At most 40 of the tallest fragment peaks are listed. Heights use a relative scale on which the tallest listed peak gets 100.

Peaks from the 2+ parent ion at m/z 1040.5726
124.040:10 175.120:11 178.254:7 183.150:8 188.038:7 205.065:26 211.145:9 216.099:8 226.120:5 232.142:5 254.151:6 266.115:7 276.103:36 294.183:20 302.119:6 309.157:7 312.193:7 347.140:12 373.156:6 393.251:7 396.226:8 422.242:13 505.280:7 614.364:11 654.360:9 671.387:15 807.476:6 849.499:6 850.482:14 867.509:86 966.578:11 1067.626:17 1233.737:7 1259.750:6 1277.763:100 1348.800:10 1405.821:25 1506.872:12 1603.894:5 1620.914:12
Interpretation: GM[+15.9949]AALNTGAPITVPVGPATLGR
Confidence: very high
Calculated monoisotopic mass: 2079.1147 Da
Precursor error: +7.7 ppm
Share of listed intensity explained: 87%
From protein: ATP synthase subunit beta (atpD, B8FZ34)
Protein's organism: Desulfitobacterium hafniense
Neutral mass: 2079.131 Da
Order not fixed by the main ion series: G1-M2, P10-I11, P14-V15, P17-L20
Explained peaks: 1277.763: y13, 867.509: y9, 276.103: b3, 205.065: b2, 1405.821: y15, 294.183: internal-PIT-H2O, 1067.626: y11, 671.387: y7, 850.482: y9-NH3, 422.242: internal-PVGPA, 1506.872: y16, 347.140: b4, 1620.914: y17, 966.578: y10, 175.120: y1, 614.364: y6, 1348.800: y14, 654.360: y7-NH3, 211.145: internal-PI, 183.150: internal-PI-CO, 396.226: b5-CH4SO, 216.099: internal-NT, 312.193: internal-PIT, 1259.750: y13-H2O, 849.499: y9-H2O, 254.151: internal-PVG, 226.120: internal-GAP, 232.142: y2, 1603.894: y17-NH3

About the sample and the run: The sample material stems from Desulfitobacterium hafniense DCB-2. Sample conditions: strain: DCB-2; material: cells; extract: OFF-Gel peptide fraction; fraction: 12. The peptides come from proteins digested with trypsin. The instrument in this experiment was Orbitrap Fusion Lumos; ions were fragmented by HCD.